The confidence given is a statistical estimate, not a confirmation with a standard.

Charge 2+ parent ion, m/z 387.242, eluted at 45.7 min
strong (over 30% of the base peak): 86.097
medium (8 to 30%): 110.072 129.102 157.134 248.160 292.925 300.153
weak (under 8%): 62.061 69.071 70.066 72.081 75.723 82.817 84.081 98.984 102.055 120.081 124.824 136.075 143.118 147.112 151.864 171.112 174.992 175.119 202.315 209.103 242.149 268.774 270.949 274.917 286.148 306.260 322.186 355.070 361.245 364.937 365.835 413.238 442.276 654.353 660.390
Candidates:
1) IGEIITK: confident, 99%
Explained intensity: 55% | Cleavages seen: 6 of 6 | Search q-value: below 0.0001 | Protein: Topological determinant of cell division (BATR1942_15500, A0ABN3ZFK1) | Protein positions: 324-330 | Taxon: Bacillus atrophaeus
Assignments: 84.08 [imm(K-NH3)] | 86.10 [imm(L/I)] | 102.06 [imm(E)] | 129.10 [y1-H2O] | 143.12 [a2] | 147.11 [y1] | 171.11 [b2] | 248.16 [y2] | 300.15 [b3] | 322.19 [y6-NH3++] | 361.25 [y3] | 413.24 [b4] | 660.39 [y6]

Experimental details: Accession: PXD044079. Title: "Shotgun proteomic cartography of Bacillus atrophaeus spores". Organism: Bacillus atrophaeus ATCC 9372. Conditions of this sample: strain: ATCC 9372; material: spores; extract: SDS-PAGE single band, trypsin digest. Protein digestion was performed with trypsin. Acquisition instrument: Q Exactive HF.